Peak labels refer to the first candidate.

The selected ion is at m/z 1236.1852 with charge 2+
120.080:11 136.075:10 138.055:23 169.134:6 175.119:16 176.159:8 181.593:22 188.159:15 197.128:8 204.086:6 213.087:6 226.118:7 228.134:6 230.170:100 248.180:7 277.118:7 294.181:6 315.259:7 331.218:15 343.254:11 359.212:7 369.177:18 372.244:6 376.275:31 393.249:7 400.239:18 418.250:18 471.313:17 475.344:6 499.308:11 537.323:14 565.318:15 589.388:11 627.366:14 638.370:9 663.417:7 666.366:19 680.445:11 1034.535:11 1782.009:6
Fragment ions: 376.28 is y1, 475.34 is y2, 589.39 is y3, 331.22 is b1, 418.25 is b2, 565.32 is b3, 666.37 is b4, 1034.54 is b8, 400.24 is b2-H2O, 537.32 is a3, 638.37 is a4, 369.18 is internal PVGD, 120.08 is immonium F, 230.17 is cleaved tag
Likeliest peptide: (tmt)-TSFTPVGDVFELNFVNVK(tmt), very likely, 90%
Modified residues: a TMT 6/10/11-plex tag on the N-terminus and a TMT 6/10/11-plex tag on K18
Chemical formula: C110[13C]8H181N23[15N]2O32
Calculated mass: 2470.3514 Da
Precursor error: +1.8 ppm
Matched intensity: 54%
Cleavages seen: 8 of 17
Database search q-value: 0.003
Measured neutral mass: 2470.356 Da

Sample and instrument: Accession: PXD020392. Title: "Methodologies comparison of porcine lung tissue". Derived from Sus scrofa domesticus. Sample conditions: material: lung tissue; tmt mix: control and hydrogen sulfide inhalation lung samples; fraction: fraction 4. Proteins were cut into peptides with trypsin. Acquisition details: instrument Orbitrap Fusion Lumos, fragmentation HCD.